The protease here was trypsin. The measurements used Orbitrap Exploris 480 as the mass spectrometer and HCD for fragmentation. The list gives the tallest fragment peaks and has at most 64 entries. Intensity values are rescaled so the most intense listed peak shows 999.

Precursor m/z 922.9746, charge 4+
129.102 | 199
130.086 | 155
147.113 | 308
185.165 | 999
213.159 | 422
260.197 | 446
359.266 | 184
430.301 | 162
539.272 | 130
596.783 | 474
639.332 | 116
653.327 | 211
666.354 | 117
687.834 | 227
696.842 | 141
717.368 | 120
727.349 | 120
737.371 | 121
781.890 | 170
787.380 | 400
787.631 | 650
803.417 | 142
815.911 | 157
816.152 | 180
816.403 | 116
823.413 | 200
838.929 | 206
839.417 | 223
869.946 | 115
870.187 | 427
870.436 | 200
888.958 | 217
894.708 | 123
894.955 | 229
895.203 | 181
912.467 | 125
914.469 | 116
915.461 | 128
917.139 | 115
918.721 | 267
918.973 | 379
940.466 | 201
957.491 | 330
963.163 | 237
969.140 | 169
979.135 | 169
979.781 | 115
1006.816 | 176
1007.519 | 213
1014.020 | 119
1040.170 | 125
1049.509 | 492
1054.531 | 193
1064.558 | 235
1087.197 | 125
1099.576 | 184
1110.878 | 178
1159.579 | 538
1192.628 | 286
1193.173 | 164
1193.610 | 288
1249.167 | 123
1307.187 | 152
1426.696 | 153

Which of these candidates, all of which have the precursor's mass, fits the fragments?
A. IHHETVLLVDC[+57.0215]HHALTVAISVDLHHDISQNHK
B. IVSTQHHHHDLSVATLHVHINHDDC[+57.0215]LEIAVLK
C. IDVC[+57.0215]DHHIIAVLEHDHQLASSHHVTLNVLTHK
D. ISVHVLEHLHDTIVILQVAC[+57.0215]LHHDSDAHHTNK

B (IVSTQHHHHDLSVATLHVHINHDDC[+57.0215]LEIAVLK). Counting the matched b and y ions gives 4 for A, 27 for B, 1 for C and 1 for D.

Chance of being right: 99%
Fragment annotation: a(2) 185.165, y(30)+++ 1159.579, b(27)+++ 1049.509, b(10)++ 596.783, y(2) 260.197, b(2) 213.159, parent-NH3++++ iso1 918.973, b(17)++ 957.491, y(1) 147.113, y(21)++ 1192.628, parent-NH3++++ 918.721, y(31)++++ iso1 894.955, b(12)-H2O++ 687.834, b(16)++ 888.958, b(11)++ 653.327, y(14)++ 838.929, b(8) 940.466, b(15)-H2O++ 823.413, y(1)-H2O 129.102, y(19)++ 1099.576, y(3) 359.266, y(31)++++ iso2 895.203, b(29)+++ 1110.878, b(14)++ 781.890, y(4) 430.301, y(1)-NH3 130.086, y(12) 1426.696, b(7) 803.417, b(12)++ 696.842, b(9)++ 539.272, b(24)+++ 915.461, b(28)+++ 1087.197, y(22)++ 1249.167, y(31)++++ 894.708, b(13)-H2O++ 737.371, b(19)+++ 717.368, b(6) 666.354, y(24)+++ 917.139